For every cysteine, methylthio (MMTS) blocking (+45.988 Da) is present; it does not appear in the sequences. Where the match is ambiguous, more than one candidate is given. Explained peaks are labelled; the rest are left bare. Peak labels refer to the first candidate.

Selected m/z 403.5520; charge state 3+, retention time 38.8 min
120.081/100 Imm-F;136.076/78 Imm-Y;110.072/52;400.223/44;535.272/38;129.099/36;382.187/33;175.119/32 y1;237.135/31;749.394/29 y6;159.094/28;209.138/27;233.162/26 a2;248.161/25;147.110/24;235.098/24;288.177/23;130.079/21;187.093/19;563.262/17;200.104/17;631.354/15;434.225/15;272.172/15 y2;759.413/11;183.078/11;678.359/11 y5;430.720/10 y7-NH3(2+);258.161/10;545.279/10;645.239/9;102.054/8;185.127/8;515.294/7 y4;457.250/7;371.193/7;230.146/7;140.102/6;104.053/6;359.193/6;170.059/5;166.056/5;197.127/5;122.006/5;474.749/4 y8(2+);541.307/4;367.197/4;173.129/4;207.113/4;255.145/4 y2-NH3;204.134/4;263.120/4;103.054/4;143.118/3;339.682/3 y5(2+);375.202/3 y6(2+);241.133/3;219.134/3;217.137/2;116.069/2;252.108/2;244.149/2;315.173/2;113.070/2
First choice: FIAQAYDKPR
Certainty: 0.99
Could also be: nothing close
PTMs: none
Elemental formula: C56H85N15O15
Bond coverage: 6 of 9
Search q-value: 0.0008
Observed mass: 1207.634 Da
Residues the ladder does not order: F1-I2, A3-Q4, D7-K8

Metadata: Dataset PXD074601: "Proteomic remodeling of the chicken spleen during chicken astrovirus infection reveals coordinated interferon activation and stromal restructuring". The biological material was derived from Gallus gallus. The sample: strain: specific-pathogen-free White Leghorn; material: spleen; time: 4 days post-infection. The protease used was trypsin. Which instrument? Q Exactive.